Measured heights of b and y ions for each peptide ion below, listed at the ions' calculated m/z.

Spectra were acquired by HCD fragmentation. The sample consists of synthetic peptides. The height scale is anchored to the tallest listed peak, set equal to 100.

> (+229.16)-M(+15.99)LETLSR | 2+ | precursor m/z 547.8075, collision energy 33
  175.119: 100 y1
  262.151: 5 y2
  375.235: 4 y3
  377.206: 15 b1
  476.283: 45 y4
  490.290: 6 b2
  605.325: 10 y5
  619.332: 17 b3
  718.409: 17 y6
  720.380: 16 b4
  833.464: 12 b5
  920.496: 10 b6

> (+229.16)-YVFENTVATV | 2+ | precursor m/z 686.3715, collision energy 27
  118.086: 7 y1
  219.134: 100 y2
  290.171: 23 y3
  389.239: 3 y4
  393.234: 3 b1
  639.370: 19 b3
  768.413: 37 b4
  882.456: 39 b5
  983.504: 100 b6
  1082.572: 79 b7
  1153.609: 56 b8

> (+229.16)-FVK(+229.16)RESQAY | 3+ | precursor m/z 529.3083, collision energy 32
  182.081: 100 y1
  253.118: 31 y2
  377.239: 12 b1
  417.286: 32 b3^2
  476.307: 12 b2
  495.337: 12 b4^2
  603.374: 44 b6^2
  605.343: 21 y8^2
  667.403: 29 b7^2
  702.922: 32 b8^2

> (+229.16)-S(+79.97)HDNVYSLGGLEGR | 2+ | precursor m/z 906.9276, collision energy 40
  175.119: 58 y1
  232.140: 100 y2
  361.183: 16 y3
  397.169: 13 b1
  474.267: 9 y4
  531.289: 14 y5
  588.310: 31 y6
  701.394: 33 y7
  788.426: 40 y8
  951.489: 40 y9
  1050.558: 13 y10
  1164.601: 71 y11
  1279.628: 18 y12
  1416.687: 11 y13

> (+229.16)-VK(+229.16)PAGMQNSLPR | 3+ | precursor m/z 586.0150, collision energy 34
  175.119: 23 y1
  272.172: 26 y2
  329.239: 40 b1
  343.752: 100 b2^2
  385.256: 6 y3
  392.278: 5 b3^2
  427.797: 20 b4^2
  456.308: 23 b5^2
  472.288: 8 y4
  521.828: 25 b6^2
  535.774: 4 y10^2
  585.857: 27 b7^2
  642.879: 28 b8^2
  686.395: 35 b9^2
  686.497: 5 b2
  714.389: 38 y6
  742.937: 12 b10^2
  791.463: 6 b11^2
  845.430: 2 y7
  902.451: 9 y8
  911.608: 2 b5
  973.488: 3 y9
  1042.648: 2 b6
  1070.541: 32 y10

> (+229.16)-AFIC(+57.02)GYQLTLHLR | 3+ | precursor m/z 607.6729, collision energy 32
  175.119: 15 y1
  213.135: 4 y3^2
  269.677: 2 y4^2
  288.203: 12 y2
  301.207: 6 b1
  320.200: 6 y5^2
  376.742: 4 y6^2
  425.262: 23 y3
  440.772: 7 y7^2
  448.276: 36 b2
  538.346: 26 y4
  561.360: 48 b3
  639.394: 78 y5
  721.390: 28 b4
  752.478: 78 y6
  778.412: 100 b5
  880.536: 44 y7
  941.475: 31 b6
  1043.600: 5 y8
  1069.534: 18 b7
  1100.621: 12 y9

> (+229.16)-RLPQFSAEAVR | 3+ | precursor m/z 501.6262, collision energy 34
  175.119: 74 y1
  193.639: 13 b1^2
  250.181: 6 b2^2
  274.187: 2 y2
  298.708: 14 b3^2
  316.672: 1 y6^2
  345.224: 31 y3
  362.737: 17 b4^2
  386.271: 5 b1
  390.206: 1 y7^2
  436.271: 7 b5^2
  474.267: 19 y4
  479.787: 15 b6^2
  499.355: 2 b2
  502.762: 5 y9^2
  515.306: 21 b7^2
  545.304: 26 y5
  579.827: 100 b8^2
  596.408: 8 b3
  615.346: 87 b9^2
  632.336: 42 y6
  664.880: 23 b10^2
  724.467: 2 b4
  779.405: 23 y7
  907.463: 4 y8
  1004.516: 8 y9
  1158.647: 1 b8
  1229.684: 2 b9

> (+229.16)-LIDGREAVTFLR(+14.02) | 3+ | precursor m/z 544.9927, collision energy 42
  189.135: 64 y1
  302.219: 6 y2
  343.254: 28 b1
  392.748: 9 b5^2
  449.287: 9 y3
  456.338: 18 b2
  457.269: 4 b6^2
  492.787: 5 b7^2
  503.296: 2 y8^2
  531.806: 100 y9^2
  542.322: 8 b8^2
  550.335: 31 y4
  571.365: 61 b3
  589.320: 3 y10^2
  592.845: 15 b9^2
  628.387: 7 b4
  645.862: 4 y11^2
  649.403: 17 y5
  666.380: 11 b10^2
  720.440: 17 y6
  722.922: 2 b11^2
  849.483: 17 y7

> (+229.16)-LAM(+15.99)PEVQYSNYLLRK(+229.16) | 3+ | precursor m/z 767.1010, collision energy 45
  266.692: 2 y2^2
  323.234: 2 y3^2
  343.254: 99 b1
  376.276: 76 y1
  379.776: 2 y4^2
  414.291: 100 b2
  461.308: 2 y5^2
  518.329: 3 y6^2
  532.377: 8 y2
  561.327: 29 b3
  561.845: 3 y7^2
  643.377: 4 y8^2
  645.461: 4 y3
  707.406: 6 y9^2
  756.940: 8 y10^2
  758.545: 5 y4
  787.422: 7 b5
  869.988: 10 y12^2
  886.491: 3 b6
  921.608: 7 y5
  1014.549: 3 b7
  1035.651: 8 y6
  1122.683: 22 y7
  1285.747: 23 y8
  1413.805: 15 y9
  1512.874: 8 y10
  1641.916: 3 y11
  1738.969: 7 y12

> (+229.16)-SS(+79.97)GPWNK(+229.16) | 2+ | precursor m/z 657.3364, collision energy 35
  317.202: 45 b1
  376.276: 100 y1
  387.229: 15 y4^2
  484.201: 26 b2
  490.319: 28 y2
  541.222: 7 b3
  676.398: 5 y3
  773.451: 31 y4
  830.472: 77 y5
  938.397: 8 b6

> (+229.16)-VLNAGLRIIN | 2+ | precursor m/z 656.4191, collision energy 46
  133.061: 11 y1
  246.145: 6 y2
  329.239: 49 b1
  442.323: 31 b2
  477.308: 34 b7^2
  556.366: 65 b3
  627.403: 29 b4
  628.414: 6 y5
  684.424: 100 b5
  685.436: 24 y6
  756.473: 7 y7
  797.508: 34 b6
  870.516: 6 y8
  983.600: 12 y9
  1066.693: 8 b8

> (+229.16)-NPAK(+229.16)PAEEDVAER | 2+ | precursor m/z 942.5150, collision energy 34
  175.119: 35 y1
  344.213: 66 b1
  375.199: 4 y3
  441.266: 4 b2
  474.267: 75 y4
  512.303: 11 b3
  583.850: 5 b7^2
  589.294: 15 y5
  686.867: 7 y10^2
  705.885: 19 b9^2
  718.337: 12 y6
  755.419: 6 b10^2
  770.912: 100 y12^2
  790.938: 6 b11^2
  855.459: 12 b12^2
  869.561: 53 b4
  1015.469: 63 y9
  1166.693: 9 b7
  1295.736: 3 b8
  1372.727: 8 y10
  1410.763: 26 b9
  1540.817: 31 y12
  1709.911: 8 b12

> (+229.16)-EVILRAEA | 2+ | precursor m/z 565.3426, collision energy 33
  219.098: 5 y2
  290.135: 8 y3
  359.213: 43 b1
  420.779: 73 b5^2
  446.236: 8 y4
  456.297: 14 b6^2
  458.281: 28 b2
  520.819: 100 b7^2
  559.320: 12 y5
  571.365: 78 b3
  672.404: 20 y6
  684.449: 26 b4
  771.472: 45 y7

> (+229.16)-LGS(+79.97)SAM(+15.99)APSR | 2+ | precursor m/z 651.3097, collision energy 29
  175.119: 46 y1
  343.254: 55 b1
  359.204: 91 y3
  400.276: 29 b2
  430.241: 70 y4
  567.274: 10 b3
  577.276: 25 y5
  648.313: 21 y6
  725.343: 28 b5
  735.345: 100 y7
  872.379: 31 b6
  943.416: 37 b7
  959.365: 11 y9